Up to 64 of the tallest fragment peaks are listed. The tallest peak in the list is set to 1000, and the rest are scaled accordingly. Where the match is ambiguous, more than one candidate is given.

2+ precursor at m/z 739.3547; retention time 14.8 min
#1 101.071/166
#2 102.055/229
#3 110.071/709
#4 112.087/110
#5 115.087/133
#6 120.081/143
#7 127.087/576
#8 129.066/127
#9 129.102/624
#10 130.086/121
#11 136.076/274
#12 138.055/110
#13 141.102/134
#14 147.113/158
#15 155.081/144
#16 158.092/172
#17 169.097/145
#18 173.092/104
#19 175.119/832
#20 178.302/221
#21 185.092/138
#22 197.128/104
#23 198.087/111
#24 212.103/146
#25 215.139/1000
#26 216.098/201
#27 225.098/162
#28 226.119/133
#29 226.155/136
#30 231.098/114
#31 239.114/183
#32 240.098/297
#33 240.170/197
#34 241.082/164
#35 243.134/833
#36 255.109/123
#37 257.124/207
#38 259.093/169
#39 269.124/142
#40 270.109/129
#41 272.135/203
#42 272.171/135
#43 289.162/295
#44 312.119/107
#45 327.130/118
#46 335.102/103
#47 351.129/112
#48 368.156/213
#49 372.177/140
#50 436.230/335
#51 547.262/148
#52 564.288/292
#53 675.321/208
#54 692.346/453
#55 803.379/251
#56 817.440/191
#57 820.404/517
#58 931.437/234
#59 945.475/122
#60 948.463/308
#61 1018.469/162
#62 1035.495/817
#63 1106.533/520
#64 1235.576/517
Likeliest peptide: LEEASQQQQFNR
Match confidence: firm, 99%
Other contenders: none in contention
PTMs: none
Chemical formula: C61H96N20O23
Calculated monoisotopic mass: 1476.6957 Da
Explained intensity: 60%
Protein match: Spectrin alpha chain (O3P69_001268, A0AAW0UPI8)
Protein positions: 678-689
Observed mass: 1476.695 Da
Order not shown by the fragments: L1-E2
Interpreted peaks: 101.071 = imm Q, 102.055 = imm E, 112.087 = imm R-NH3, 120.081 = imm F, 158.092 = y1-NH3, 175.119 = y1, 198.087 = internal SQ-H2O, 215.139 = a2, 216.098 = internal SQ, 231.098 = internal EE-CO, 241.082 = internal EE-H2O, 243.134 = b2, 257.124 = internal QQ, 259.093 = internal EE, 272.135 = y2-NH3, 289.162 = y2, 372.177 = b3, 436.230 = y3, 547.262 = y4-NH3, 564.288 = y4, 675.321 = y5-NH3, 692.346 = y5, 803.379 = y6-NH3, 820.404 = y6, 931.437 = y7-NH3, 948.463 = y7, 1018.469 = y8-NH3, 1035.495 = y8, 1106.533 = y9, 1235.576 = y10

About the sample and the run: The sample derives from Scylla paramamosain. The peptides come from proteins digested with trypsin. Precursors were fragmented using HCD; instrument: Orbitrap Fusion Lumos.